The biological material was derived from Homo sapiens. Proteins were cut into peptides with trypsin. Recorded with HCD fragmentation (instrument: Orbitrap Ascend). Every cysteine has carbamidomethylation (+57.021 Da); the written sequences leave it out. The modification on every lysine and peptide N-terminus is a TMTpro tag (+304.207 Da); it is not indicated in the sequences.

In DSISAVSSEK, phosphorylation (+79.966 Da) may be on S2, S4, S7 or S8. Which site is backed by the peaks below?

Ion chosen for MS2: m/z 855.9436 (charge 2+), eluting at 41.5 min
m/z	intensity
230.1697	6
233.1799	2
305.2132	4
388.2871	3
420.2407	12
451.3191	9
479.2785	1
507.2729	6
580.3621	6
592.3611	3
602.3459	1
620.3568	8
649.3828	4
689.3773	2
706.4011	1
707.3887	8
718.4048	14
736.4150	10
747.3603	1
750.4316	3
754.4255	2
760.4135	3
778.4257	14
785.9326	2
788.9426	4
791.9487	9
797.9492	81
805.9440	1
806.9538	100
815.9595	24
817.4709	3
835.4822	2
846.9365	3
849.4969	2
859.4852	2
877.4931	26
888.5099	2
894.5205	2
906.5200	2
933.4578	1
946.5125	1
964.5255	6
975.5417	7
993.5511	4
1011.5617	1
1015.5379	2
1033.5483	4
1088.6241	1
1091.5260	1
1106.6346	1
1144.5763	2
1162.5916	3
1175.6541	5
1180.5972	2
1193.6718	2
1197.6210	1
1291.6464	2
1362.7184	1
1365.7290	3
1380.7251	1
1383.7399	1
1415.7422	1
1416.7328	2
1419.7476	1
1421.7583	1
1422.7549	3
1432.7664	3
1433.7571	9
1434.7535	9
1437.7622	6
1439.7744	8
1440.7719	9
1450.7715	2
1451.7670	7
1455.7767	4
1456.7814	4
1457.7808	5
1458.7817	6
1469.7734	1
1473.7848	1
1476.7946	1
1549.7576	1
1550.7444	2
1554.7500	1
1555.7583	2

S8 bears the modification, and the peptide is DSISAVSS[+79.9663]EK. With the modification on S8 there is a fit to y3 at 747.3603 and b7 at 964.5255; with it on S7 there is not. For b4 at 707.3887, b5 at 778.4257 and b6 at 877.4931, S8 gives a match and placement on S4 gives none. The modification must be on S8, not on S2, to fit b3 at 620.3568, b5 at 778.4257 and b6 at 877.4931.

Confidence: near certain
Labelled peaks: 806.9538 -> precursor-H3PO4++ | 877.4931 -> b6 | 778.4257 -> b5 | 420.2407 -> b1 | 736.4150 -> y4-H3PO4 | 451.3191 -> y1 | 620.3568 -> b3 | 707.3887 -> b4 | 964.5255 -> b7 | 580.3621 -> y2 | 507.2729 -> b2 | 649.3828 -> y3-H3PO4 | 305.2132 -> whole tag | 993.5511 -> y7-H3PO4 | 1033.5483 -> b8-H3PO4 | 846.9365 -> precursor-H2O++ | 760.4135 -> b5-H2O | 1162.5916 -> b9-H3PO4 | 592.3611 -> a3 | 750.4316 -> a5 | 1193.6718 -> y9-H3PO4 | 1291.6464 -> y9 | 906.5200 -> y6-H3PO4 | 835.4822 -> y5-H3PO4 | 689.3773 -> b4-H2O | 859.4852 -> b6-H2O | 849.4969 -> a6 | 479.2785 -> a2 | 1091.5260 -> y7 | 933.4578 -> y5 | 602.3459 -> b3-H2O | 946.5125 -> b7-H2O | 747.3603 -> y3 | 1106.6346 -> y8-H3PO4